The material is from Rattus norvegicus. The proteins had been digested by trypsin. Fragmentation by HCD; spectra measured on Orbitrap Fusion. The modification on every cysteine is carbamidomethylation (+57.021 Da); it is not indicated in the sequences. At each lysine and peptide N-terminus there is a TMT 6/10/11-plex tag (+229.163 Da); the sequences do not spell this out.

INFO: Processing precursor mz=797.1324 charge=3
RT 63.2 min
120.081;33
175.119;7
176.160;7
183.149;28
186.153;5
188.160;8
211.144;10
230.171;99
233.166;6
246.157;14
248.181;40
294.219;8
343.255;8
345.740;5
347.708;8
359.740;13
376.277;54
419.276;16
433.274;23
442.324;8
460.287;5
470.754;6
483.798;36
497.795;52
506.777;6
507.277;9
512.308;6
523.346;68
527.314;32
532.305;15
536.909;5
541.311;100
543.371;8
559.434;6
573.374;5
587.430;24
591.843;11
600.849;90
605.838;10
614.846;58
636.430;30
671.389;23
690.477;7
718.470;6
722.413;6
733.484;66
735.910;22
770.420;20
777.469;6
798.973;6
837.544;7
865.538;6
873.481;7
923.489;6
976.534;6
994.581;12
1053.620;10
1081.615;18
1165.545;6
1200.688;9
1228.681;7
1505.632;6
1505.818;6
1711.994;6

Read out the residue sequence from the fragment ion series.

The neutral mass is 2388.375 Da for the 3+ precursor at m/z 797.1324.

Start at 19.018 (water plus a proton) and follow the y series from the C-terminus:
y1 376.277: +357.259 = K(+229.16)
y2 523.346: +147.069 = F
y3 636.430: +113.084 = L/I
y4 733.484: +97.054 = P
The gap from the last y ion to the whole peptide (MH+) is 1655.90, which corresponds to a gap that this step does not resolve

b series, read from the N-terminus, beginning at a proton (1.007):
b1 587.430: +586.423 = K(+229.16) with the terminal +229.16
b2 718.470: +131.040 = M
b3 865.538: +147.068 = F
b4 994.581: +129.043 = E
b5 1081.615: +87.034 = S
b6 1228.681: +147.066 = F

b 1228.681 plus y 733.484 differs from the neutral mass plus two protons by 428.22 = a gap that this step does not resolve

These steps get as far as KMFESF[428.22]PLFK, leaving the gaps open. Any L could be I.

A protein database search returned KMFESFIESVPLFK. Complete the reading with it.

Gap 428.22 -> IESV (428.227)
The peptide's calculated mass is 2388.374 Da.

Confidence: 0.99
Explained peaks:
immonium F: 120.081
internal-PL-CO: 183.149
internal-PL: 211.144
intact tag: 230.171
b1++: 294.219
b2++: 359.740
y1+: 376.277
b3++: 433.274
b4++: 497.795
y2+: 523.346
b5-H2O++: 532.305
b5++: 541.311
a1+: 559.434
b1+: 587.430
b6-H2O++: 605.838
b6++: 614.846
y3+: 636.430
b7++: 671.389
a2+: 690.477
b2+: 718.470
y4+: 733.484
b8++: 735.910
b9-H2O++: 770.420
a3+: 837.544
b3+: 865.538
b4+: 994.581
a5+: 1053.620
b5+: 1081.615
a6+: 1200.688
b6+: 1228.681